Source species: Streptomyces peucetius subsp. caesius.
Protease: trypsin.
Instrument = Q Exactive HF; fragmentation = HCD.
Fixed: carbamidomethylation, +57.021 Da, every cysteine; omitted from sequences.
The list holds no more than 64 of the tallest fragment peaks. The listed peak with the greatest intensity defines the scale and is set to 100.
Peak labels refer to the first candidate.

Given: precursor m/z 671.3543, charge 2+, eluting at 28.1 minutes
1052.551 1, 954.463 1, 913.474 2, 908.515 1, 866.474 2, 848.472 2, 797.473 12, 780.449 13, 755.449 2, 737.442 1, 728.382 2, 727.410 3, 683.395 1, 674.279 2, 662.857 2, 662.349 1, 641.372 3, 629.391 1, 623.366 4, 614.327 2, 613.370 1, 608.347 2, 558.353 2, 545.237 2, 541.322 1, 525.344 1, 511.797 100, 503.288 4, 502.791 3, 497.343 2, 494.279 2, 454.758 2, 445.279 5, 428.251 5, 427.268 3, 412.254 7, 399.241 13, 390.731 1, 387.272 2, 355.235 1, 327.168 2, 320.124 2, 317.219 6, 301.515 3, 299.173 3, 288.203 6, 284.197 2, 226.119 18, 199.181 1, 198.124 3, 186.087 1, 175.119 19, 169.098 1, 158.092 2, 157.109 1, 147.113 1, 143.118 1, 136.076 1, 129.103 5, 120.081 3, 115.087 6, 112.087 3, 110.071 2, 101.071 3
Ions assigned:
m/z 101.071: imm(Q)
m/z 112.087: imm(R-NH3)
m/z 120.081: imm(F)
m/z 157.109: y1-H2O+
m/z 158.092: y1-NH3+
m/z 169.098: internal PA
m/z 175.119: y1+
m/z 198.124: internal PQ-CO
m/z 226.119: internal PQ
m/z 299.173: internal AGLG
m/z 320.124: b3+
m/z 390.731: y8-NH3++
m/z 399.241: y8++
m/z 454.758: y9-NH3++
m/z 503.288: y10-NH3++
m/z 511.797: y10++
m/z 541.322: y5-NH3+
m/z 545.237: b5+
m/z 558.353: y5+
m/z 629.391: y6+
m/z 662.349: precursor-H2O++
m/z 683.395: y7-NH3+
m/z 780.449: y8-NH3+
m/z 797.473: y8+
m/z 908.515: y9-NH3+
m/z 954.463: b10+
Best hit: FGDPQPAAGLGRR, highly likely
Mods: none
Matched intensity: 68%
Bond coverage: 6 of 12
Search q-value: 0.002
Order not shown by the fragments: F1-D3, P4-Q5, P6-A7, G9-L10, G11-R12